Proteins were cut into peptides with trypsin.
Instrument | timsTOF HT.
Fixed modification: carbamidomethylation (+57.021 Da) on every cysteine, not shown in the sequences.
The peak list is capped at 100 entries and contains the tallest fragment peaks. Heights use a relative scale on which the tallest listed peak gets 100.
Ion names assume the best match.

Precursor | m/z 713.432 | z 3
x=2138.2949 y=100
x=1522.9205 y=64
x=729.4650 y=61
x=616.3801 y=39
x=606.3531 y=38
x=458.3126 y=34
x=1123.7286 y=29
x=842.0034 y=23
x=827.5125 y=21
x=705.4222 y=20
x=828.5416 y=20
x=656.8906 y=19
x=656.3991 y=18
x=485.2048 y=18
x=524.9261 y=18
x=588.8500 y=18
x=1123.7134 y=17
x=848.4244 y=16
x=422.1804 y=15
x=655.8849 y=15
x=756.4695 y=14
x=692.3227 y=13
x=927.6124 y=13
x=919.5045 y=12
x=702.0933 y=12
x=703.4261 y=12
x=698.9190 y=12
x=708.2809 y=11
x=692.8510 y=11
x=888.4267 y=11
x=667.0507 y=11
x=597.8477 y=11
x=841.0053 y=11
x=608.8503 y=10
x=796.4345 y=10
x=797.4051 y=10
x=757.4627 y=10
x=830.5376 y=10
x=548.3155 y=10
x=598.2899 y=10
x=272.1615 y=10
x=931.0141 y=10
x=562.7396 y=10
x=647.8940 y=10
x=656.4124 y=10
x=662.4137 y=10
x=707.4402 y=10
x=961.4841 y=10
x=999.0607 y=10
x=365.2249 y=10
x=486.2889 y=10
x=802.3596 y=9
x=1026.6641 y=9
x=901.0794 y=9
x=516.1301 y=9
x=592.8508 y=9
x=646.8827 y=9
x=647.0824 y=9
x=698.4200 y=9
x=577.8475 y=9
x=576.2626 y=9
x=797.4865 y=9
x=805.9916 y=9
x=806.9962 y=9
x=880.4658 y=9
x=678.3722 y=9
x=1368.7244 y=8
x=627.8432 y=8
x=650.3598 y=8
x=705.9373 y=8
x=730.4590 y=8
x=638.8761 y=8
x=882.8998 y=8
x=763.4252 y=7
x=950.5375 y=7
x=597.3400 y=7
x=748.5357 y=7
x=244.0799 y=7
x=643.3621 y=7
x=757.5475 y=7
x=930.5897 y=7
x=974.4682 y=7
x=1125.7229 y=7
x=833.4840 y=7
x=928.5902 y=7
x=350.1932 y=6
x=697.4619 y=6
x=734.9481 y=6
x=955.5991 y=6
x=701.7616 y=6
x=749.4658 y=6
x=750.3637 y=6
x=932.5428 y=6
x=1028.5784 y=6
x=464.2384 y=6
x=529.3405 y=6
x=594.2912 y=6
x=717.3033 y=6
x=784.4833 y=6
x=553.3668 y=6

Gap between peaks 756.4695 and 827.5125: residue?
The gap amounts to 71.0430; the matching residue is alanine (A) at residue mass 71.0371.

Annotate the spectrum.
458.3126: y4
529.3405: y5 +A
616.3801: y6 +S
729.4650: y7 +L
828.5416: y8 +V
927.6124: y9 +V
1026.6641: y10 +V
1123.7134: y11 +P
656.3991: y13++ +ST
756.4695: b7
827.5125: b8 +A
606.3531: b12++
655.8849: b13++ +V
705.4222: b14++ +V
1522.9205: b15 +L
841.0053: b17++ +SA
553.3668: y11-H2O++
647.8940: y13-NH3++
932.5428: y19-H2O++
548.3155: b11-NH3++
597.3400: b12-H2O++
597.8477: b12-NH3++
646.8827: b13-H2O++
707.4402: parent-H2O+++
2138.2949: parent
272.1615: internal-LAS

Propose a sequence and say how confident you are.
KKGESLLASTPVVVLSAIIGR
Certainty: 99%
Runners-up: none close

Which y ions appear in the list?
y4, y5, y6, y7, y8, y9, y10, y11 and y13.

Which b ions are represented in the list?
b7, b8, b12, b13, b14, b15 and b17.

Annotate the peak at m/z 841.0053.
Peak m/z 841.0053 -> b17++: the first 17 residues (KKGESLLASTPVVVLSA), charge 2+.

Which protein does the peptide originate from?
Bifunctional aconitate hydratase 2/2-methylisocitrate dehydratase (D1632_00965, A0A3M7LES2), residues 875 to 895 (not unique: other genes encoding it, 1).